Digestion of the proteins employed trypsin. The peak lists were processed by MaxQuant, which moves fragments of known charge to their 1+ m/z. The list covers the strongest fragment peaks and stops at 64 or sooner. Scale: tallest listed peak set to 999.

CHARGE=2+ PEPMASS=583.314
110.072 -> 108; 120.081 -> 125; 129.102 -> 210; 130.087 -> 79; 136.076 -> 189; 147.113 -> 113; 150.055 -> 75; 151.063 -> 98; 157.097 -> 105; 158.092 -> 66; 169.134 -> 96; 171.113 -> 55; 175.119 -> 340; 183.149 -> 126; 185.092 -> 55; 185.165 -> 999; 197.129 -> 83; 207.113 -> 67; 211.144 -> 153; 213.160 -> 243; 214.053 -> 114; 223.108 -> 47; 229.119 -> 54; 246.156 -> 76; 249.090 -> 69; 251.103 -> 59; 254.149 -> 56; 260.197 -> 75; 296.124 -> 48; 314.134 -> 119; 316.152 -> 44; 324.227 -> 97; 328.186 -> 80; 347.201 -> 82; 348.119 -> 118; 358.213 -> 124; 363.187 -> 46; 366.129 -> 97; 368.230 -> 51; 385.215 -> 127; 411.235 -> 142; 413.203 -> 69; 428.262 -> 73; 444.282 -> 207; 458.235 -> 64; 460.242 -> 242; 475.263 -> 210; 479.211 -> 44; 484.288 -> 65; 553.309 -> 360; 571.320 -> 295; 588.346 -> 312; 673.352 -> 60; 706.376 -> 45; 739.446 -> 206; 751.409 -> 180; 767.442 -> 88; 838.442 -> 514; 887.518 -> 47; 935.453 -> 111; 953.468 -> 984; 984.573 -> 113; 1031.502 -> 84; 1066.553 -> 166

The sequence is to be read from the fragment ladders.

The precursor at m/z 583.314 with charge 2+ has a neutral mass of 1164.613 Da.

Reading from the C-terminal end, the y series starts at water plus a proton (19.018):
y1 175.119: +156.101 = R
y2 246.156: +71.037 = A
y3 347.201: +101.045 = T
y4 475.263: +128.062 = Q
y5 588.346: +113.083 = L/I
y6 751.409: +163.063 = Y
y7 838.442: +87.033 = S
y8 953.468: +115.026 = D
y9 1066.553: +113.085 = L/I
Beyond the last y ion, up to the whole peptide (MH+): 99.07 = V

The b-ion series, read from the N-terminus, with a start of 1.007 (one proton):
b2 213.160: +212.153 = maybe L/I + V; order not shown
b3 328.186: +115.026 = D

The peptide matched here is VLDSYIQTAR; its mass is calculated as 1164.614 Da. Telling L from I takes more than these masses.

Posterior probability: 99%
Fragment annotation: 136.076 -> Imm-Y | 158.092 -> y1-NH3 | 175.119 -> y1 | 185.165 -> a2 | 213.160 -> b2 | 223.108 -> internal SY-CO | 229.119 -> internal LD | 246.156 -> y2 | 251.103 -> internal SY | 316.152 -> internal LDS | 328.186 -> b3 | 347.201 -> y3 | 348.119 -> internal DSY-H2O | 366.129 -> internal DSY | 458.235 -> y4-NH3 | 475.263 -> y4 | 479.211 -> internal LDSY | 571.320 -> y5-NH3 | 588.346 -> y5 | 673.352 -> b6-H2O | 751.409 -> y6 | 838.442 -> y7 | 935.453 -> y8-H2O | 953.468 -> y8 | 1066.553 -> y9